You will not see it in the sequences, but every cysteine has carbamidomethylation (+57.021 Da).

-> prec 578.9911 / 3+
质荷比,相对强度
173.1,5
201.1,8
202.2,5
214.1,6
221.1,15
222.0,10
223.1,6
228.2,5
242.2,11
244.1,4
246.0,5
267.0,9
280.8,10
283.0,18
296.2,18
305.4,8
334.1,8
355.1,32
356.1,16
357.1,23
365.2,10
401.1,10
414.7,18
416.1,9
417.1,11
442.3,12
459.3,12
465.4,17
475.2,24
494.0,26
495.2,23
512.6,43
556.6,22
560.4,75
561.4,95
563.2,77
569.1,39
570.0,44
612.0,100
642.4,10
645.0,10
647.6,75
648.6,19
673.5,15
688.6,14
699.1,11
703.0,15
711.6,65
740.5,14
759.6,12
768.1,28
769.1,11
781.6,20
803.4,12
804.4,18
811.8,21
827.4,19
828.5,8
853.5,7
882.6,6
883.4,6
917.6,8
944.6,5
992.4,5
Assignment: LSIQAGAAGIIVSNHGAR
Assignment confidence: 99%
Modifications: none
Calculated mass: 1733.9537 Da
Cleavages seen: 8 of 17
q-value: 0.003
Measured neutral mass: 1733.951 Da
Interpreted peaks: 173.1 a2, 201.1 b2, 228.2 y2-H2O, 246.0 y2, 296.2 b3-H2O, 442.3 b4, 512.6 y10^2 or y16^3, 612.0 y13^2, 647.6 y14^2, 711.6 y15^2, 740.5 y7, 768.1 y16^2, 811.8 y17^2, 853.5 y8, 882.6 b10

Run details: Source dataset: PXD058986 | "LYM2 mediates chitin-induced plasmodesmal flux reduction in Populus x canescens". Sample from Populus tremula x Populus alba. The sample: strain: INRA 717-1B4; material: leaf; extract: chitin bead affinity pull-down, SDS-PAGE gel slice in-gel tryptic digest. Enzymatic digestion was performed using trypsin. MS/MS acquired on LTQ Orbitrap Velos. Fragment masses are of low resolution, good to about 0.5 m/z.